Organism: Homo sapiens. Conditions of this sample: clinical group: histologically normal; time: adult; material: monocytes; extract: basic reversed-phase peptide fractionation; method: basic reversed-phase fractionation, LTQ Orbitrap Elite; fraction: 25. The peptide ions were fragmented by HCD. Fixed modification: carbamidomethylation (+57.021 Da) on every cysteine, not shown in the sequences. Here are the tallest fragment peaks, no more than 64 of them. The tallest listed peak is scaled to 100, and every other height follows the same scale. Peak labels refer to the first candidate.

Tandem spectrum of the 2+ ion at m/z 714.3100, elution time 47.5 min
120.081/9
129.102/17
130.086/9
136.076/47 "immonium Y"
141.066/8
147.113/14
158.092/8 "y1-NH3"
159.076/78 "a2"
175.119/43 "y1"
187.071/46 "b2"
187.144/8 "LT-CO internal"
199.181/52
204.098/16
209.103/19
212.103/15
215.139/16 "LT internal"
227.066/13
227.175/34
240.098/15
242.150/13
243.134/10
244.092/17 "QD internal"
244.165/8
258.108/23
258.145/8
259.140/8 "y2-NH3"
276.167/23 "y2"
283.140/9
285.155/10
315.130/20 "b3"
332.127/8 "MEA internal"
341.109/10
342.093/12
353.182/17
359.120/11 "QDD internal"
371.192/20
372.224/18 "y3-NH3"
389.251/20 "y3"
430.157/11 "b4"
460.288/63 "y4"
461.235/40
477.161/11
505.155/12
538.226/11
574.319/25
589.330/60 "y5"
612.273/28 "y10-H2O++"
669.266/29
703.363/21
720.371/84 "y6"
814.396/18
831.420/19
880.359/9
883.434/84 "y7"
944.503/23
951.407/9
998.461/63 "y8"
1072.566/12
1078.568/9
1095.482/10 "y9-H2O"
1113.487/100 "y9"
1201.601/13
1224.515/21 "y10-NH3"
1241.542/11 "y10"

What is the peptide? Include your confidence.
DAQDDYMEALTR, probability 99%

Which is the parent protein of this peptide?
Ras-related GTP-binding protein C (RRAGC, Q9HB90), residues 145 to 156.